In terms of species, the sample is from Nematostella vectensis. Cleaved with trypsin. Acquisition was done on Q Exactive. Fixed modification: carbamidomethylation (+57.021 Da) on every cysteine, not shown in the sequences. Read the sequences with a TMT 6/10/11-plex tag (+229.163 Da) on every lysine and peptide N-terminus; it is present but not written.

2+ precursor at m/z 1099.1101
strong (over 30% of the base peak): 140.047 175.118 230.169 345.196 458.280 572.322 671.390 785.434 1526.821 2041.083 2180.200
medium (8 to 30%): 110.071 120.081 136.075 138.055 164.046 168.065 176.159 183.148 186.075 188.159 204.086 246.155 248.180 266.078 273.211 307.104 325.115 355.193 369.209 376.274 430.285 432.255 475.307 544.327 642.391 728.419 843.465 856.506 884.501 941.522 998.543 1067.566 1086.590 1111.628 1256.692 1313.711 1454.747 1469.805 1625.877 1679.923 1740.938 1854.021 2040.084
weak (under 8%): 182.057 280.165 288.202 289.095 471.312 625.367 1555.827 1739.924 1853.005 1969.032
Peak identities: 175.118 -> y1 | 246.155 -> y2 | 432.255 -> y4 | 642.391 -> y6 | 843.465 -> y8 | 1086.590 -> y11 | 1256.692 -> y13 | 1313.711 -> y14 | 1469.805 -> y16 | 1526.821 -> y17 | 1739.924 -> y19 | 345.196 -> b1 | 458.280 -> b2 | 572.322 -> b3 | 671.390 -> b4 | 785.434 -> b6 | 884.501 -> b7 | 941.522 -> b8 | 998.543 -> b9 | 1111.628 -> b10 | 1555.827 -> b15 | 1853.005 -> b18 | 625.367 -> y6-NH3 | 430.285 -> a2 | 544.327 -> a3 | 856.506 -> a7 | 230.169 -> intact tag
Sequence: DLNVGGVGGISGVSNPISVAR (confidence 0.99)
Mods: only the fixed ones
Formula: C91[13C]4H162N27[15N]O31
Bonds covered: 16 of 20
Protein match: Uncharacterized protein (NEMVEDRAFT_v1g160405, A7RM62)
Protein positions: 97-117
Residues the ladder does not order: S11-V13, S14-N15, P16-I17